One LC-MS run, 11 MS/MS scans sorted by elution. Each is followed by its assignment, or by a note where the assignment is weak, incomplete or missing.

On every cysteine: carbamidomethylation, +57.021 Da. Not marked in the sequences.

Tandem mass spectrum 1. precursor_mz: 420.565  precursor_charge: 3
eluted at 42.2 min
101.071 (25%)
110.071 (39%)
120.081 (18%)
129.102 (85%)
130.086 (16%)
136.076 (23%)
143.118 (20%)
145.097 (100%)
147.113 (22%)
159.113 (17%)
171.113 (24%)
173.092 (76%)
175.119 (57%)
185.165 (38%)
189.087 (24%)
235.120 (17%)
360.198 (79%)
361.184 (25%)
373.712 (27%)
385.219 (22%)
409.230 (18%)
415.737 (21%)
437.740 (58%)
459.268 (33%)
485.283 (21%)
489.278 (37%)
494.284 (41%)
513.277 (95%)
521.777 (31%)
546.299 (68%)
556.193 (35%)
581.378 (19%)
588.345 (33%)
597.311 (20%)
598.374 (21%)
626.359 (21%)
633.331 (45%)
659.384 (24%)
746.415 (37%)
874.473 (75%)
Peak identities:
175.119 → y1
360.198 → y3
459.268 → y4
546.299 → y5
633.331 → y6
746.415 → y7
373.712 → y7++
874.473 → y8
437.740 → y8++
385.219 → b3
513.277 → b4
626.359 → b5
485.283 → a4
143.118 → internal VA-CO
171.113 → internal VA
101.071 → Q immonium
Suggested sequence: IRDQLSSVANR with an M+1 precursor
ID confidence: high
Also possible: none in contention
Mods: none; Formula: C51H91N19O18; Measured neutral mass: 1258.673 Da (M+1 peak); Stretches of unproven order: I1-D3, A9-N10
Probably co-isolated: TAVLGASAVKGER [z=3] - b2 173.092, y3 361.184, y4 489.278, y5 588.345, y6 659.384

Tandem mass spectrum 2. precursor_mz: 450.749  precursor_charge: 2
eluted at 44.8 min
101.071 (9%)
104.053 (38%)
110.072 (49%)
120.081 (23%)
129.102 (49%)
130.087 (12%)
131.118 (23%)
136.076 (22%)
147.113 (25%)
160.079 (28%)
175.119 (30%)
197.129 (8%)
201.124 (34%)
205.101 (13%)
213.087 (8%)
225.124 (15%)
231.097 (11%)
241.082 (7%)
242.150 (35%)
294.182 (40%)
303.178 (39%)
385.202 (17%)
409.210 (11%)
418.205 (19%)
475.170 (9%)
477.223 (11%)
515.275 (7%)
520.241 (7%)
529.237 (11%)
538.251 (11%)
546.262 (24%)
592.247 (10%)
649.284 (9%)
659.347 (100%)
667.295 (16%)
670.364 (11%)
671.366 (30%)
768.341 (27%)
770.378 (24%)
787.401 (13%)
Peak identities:
175.119 → y1
303.178 → y3
418.205 → y4
546.262 → y5
659.347 → y6
787.401 → y7
242.150 → b2
529.237 → y5-NH3
770.378 → y7-NH3
385.202 → y7-H2O++
225.124 → b2-NH3
101.071 → Q immonium
Suggested sequence: IQLQDAGR
ID confidence: very high
Also possible: none in contention
Mods: none; Formula: C37H65N13O13; Measured neutral mass: 899.483 Da; Stretches of unproven order: A6-G7

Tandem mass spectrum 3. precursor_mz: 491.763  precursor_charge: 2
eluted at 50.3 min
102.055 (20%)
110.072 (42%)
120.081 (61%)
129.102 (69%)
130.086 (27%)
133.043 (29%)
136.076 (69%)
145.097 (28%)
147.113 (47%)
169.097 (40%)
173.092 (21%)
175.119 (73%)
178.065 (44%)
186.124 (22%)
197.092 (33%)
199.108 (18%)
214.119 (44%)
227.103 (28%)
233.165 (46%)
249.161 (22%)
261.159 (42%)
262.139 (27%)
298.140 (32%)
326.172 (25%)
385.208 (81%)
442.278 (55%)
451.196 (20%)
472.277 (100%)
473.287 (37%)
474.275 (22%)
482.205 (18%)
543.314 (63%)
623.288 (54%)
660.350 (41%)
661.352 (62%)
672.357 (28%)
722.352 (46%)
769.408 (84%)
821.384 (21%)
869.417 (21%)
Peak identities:
147.113 → y1
262.139 → y2
472.277 → y4
543.314 → y5
672.357 → y6
769.408 → y7
385.208 → y7++
214.119 → b2
129.102 → y1-H2O
130.086 → y1-NH3
197.092 → b2-NH3
186.124 → a2
298.140 → internal PEA
326.172 → internal PLD
102.055 → E immonium
Suggested sequence: VNPEAPLDK
ID confidence: very high
Also possible: none in contention
Mods: none; Formula: C43H71N11O15; Protein: S-(hydroxymethyl)glutathione dehydrogenase (DPMN_032745, A0A9D4M778); Measured neutral mass: 981.511 Da; Stretches of unproven order: V1-N2, P6-L7

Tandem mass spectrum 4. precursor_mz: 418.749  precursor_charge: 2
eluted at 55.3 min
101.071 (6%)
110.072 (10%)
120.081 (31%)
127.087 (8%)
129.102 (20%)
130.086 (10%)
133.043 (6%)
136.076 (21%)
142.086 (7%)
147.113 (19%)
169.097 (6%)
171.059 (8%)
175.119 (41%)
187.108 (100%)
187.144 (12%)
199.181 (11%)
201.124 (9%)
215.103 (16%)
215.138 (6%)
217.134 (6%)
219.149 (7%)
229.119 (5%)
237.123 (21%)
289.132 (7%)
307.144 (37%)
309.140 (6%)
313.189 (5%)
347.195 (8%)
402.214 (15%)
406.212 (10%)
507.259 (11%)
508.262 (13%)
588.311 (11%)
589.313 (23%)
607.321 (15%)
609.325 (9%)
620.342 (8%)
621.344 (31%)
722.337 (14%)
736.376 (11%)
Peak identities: none made
Suggested sequence: no peptide assigned
Measured neutral mass: 835.483 Da

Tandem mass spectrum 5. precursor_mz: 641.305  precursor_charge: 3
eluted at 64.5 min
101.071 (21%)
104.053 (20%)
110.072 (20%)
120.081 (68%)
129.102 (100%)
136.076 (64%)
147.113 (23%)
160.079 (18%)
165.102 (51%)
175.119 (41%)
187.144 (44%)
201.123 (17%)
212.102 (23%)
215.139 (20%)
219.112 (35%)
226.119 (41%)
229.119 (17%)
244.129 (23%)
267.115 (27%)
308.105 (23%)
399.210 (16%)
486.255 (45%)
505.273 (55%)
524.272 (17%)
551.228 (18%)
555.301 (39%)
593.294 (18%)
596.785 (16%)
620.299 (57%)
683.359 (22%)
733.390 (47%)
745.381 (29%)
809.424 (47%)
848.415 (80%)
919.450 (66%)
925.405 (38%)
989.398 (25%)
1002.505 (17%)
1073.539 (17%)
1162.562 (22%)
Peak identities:
175.119 → y1
399.210 → y3
555.301 → y5
683.359 → y6
101.071 → Q immonium
104.053 → M immonium
110.072 → H immonium
136.076 → Y immonium
Suggested sequence: MTQNPNYYNLQGVSHR
ID confidence: high
Also possible: none in contention
Mods: none; Formula: C82H124N26O26S; Protein: U5 small nuclear ribonucleoprotein 200 kDa helicase (DPMN_166285, A0A9D4EYC9); Measured neutral mass: 1920.893 Da; Stretches of unproven order: M1-L10, G12-V13, S14-H15

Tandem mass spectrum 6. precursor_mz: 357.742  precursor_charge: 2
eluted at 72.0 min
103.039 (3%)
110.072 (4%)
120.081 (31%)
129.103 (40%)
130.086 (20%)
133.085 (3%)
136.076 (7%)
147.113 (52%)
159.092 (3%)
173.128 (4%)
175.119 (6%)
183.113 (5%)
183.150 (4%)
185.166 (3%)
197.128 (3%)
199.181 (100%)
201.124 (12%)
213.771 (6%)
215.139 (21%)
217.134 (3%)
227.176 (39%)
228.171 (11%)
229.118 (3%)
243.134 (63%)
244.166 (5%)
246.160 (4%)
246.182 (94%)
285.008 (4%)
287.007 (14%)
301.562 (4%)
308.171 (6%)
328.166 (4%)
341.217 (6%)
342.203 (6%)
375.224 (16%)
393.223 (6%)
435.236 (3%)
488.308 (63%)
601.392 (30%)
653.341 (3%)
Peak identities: none made
Suggested sequence: unassigned
Measured neutral mass: 713.469 Da

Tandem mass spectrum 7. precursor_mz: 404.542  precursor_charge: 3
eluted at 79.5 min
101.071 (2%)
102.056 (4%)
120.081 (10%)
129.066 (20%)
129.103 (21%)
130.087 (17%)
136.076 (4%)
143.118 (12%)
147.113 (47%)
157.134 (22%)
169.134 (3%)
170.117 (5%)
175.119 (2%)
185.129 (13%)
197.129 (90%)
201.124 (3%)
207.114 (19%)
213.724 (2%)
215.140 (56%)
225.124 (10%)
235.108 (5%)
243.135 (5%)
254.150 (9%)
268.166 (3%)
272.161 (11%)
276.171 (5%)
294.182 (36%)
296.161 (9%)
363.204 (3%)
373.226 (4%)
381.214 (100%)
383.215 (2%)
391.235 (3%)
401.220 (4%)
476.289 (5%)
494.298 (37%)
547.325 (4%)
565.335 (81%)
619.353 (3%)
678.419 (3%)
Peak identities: none made
Suggested sequence: no peptide assigned
Measured neutral mass: 1210.604 Da

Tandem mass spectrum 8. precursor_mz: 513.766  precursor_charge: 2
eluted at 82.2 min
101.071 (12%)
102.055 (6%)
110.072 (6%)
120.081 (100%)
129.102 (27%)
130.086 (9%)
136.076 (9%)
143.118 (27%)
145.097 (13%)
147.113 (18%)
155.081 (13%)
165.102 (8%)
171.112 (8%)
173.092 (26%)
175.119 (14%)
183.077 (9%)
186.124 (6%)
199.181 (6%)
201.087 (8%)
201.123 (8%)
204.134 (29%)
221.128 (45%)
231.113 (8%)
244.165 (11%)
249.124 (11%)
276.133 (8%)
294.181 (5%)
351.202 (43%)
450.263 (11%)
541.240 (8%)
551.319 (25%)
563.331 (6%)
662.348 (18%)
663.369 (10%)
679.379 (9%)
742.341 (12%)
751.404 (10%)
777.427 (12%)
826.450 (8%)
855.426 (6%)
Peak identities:
147.113 → y1
204.134 → y2
351.202 → y3
551.319 → y5
679.379 → y6
826.450 → y7
201.087 → b2
129.102 → y1-H2O
130.086 → y1-NH3
186.124 → y2-H2O
662.348 → y6-NH3
183.077 → b2-H2O
102.055 → a1
173.092 → a2
201.123 → internal TV
276.133 → internal FQ
101.071 → Q immonium
120.081 → F immonium
Suggested sequence: EAFQTVFGK
ID confidence: very high
Also possible: none in contention
Mods: none; Formula: C48H71N11O14; Measured neutral mass: 1025.517 Da; Stretches of unproven order: E1-A2, T5-V6

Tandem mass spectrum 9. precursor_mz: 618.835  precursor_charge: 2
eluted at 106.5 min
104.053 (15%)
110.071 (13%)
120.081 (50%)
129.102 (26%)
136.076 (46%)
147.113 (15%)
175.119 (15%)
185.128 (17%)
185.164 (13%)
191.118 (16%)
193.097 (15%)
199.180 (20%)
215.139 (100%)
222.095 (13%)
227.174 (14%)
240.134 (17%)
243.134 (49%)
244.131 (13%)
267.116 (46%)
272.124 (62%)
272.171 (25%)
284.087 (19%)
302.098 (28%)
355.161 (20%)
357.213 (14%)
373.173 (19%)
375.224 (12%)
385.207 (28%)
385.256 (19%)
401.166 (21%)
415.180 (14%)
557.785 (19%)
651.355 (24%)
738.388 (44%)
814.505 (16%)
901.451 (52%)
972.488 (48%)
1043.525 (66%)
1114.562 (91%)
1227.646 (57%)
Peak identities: none made
Suggested sequence: no peptide assigned
Measured neutral mass: 1235.655 Da

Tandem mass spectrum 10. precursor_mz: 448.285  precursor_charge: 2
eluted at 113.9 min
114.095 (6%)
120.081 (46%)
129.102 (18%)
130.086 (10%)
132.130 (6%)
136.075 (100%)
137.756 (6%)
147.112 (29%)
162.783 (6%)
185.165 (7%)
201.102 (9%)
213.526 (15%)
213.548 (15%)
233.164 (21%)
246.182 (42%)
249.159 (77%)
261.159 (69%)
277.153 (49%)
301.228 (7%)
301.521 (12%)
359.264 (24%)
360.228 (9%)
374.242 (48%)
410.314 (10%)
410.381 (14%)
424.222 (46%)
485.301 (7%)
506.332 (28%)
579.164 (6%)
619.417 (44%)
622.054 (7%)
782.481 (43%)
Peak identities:
147.112 → y1
246.182 → y2
359.264 → y3
506.332 → y4
619.417 → y5
782.481 → y6
277.153 → b2
129.102 → y1-H2O
130.086 → y1-NH3
249.159 → a2
233.164 → internal LF-CO
261.159 → internal LF
360.228 → internal FLV
374.242 → internal LFL
424.222 → internal YLF
120.081 → F immonium
136.075 → Y immonium
Suggested sequence: IYLFLVK
ID confidence: high
Also possible: none in contention
Mods: none; Formula: C47H74N8O9; Measured neutral mass: 894.555 Da; Stretches of unproven order: none

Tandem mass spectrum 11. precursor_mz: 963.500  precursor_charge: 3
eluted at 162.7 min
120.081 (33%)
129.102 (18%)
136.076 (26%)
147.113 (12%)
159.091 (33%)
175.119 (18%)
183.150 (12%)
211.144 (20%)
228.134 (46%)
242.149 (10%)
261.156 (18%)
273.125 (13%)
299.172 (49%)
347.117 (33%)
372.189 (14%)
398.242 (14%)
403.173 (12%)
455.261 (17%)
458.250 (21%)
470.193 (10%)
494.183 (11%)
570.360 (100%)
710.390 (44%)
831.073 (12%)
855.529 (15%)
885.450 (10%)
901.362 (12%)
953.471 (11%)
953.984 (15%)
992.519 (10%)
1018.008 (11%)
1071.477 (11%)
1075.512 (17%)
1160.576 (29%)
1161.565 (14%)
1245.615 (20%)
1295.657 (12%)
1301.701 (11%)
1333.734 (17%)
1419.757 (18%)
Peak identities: none made
Suggested sequence: no confident match
Measured neutral mass: 2887.478 Da

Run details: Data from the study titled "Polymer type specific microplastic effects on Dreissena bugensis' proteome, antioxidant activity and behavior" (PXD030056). Sample species: Dreissena rostriformis bugensis. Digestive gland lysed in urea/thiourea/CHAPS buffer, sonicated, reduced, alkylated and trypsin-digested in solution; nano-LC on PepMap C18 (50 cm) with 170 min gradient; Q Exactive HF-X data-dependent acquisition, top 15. The sample: material: digestive gland. For digestion, trypsin was used. Instrument: Q Exactive HF-X.